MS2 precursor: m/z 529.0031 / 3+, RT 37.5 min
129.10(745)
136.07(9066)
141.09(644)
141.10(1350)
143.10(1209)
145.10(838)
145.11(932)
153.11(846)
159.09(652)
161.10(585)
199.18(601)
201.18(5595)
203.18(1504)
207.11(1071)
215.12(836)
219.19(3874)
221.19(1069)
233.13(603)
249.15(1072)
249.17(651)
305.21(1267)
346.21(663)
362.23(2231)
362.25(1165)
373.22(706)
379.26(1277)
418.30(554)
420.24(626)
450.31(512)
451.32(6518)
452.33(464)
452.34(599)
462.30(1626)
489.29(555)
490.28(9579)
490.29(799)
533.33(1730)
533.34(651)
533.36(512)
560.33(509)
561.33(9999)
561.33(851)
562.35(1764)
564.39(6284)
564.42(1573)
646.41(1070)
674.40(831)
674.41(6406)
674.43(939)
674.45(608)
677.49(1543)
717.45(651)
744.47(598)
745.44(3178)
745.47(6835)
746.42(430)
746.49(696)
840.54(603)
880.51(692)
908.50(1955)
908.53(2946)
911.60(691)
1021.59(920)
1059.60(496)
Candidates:
1) [+304.2054]-GQALAYLLK[+304.2054], almost certain, 99%
Formula: C60[13C]14H125N17[15N]2O18 | Matched intensity: 49% | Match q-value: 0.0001 | Source protein: Sucrose-phosphatase (Ahy_A02g005746, A0A445E7P4) | Taxon: Arachis hypogaea | Measured neutral mass: 1583.987 Da
Fragment matches:
m/z 136.07: imm. Y
m/z 305.21: whole tag
m/z 362.23: b1
m/z 451.32: y1
m/z 462.30: a2
m/z 490.29: b2
m/z 533.33: a3
m/z 561.33: b3
m/z 564.39: y2
m/z 646.41: a4
m/z 674.41: b4
m/z 677.49: y3
m/z 717.45: a5
m/z 745.44: b5
m/z 840.54: y4
m/z 880.51: a6
m/z 908.53: b6
m/z 911.60: y5
m/z 1021.59: b7

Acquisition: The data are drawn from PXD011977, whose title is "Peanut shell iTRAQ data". Source organism: Arachis hypogaea. The enzyme used for digestion was trypsin. Instrument for these spectra: TripleTOF 5600.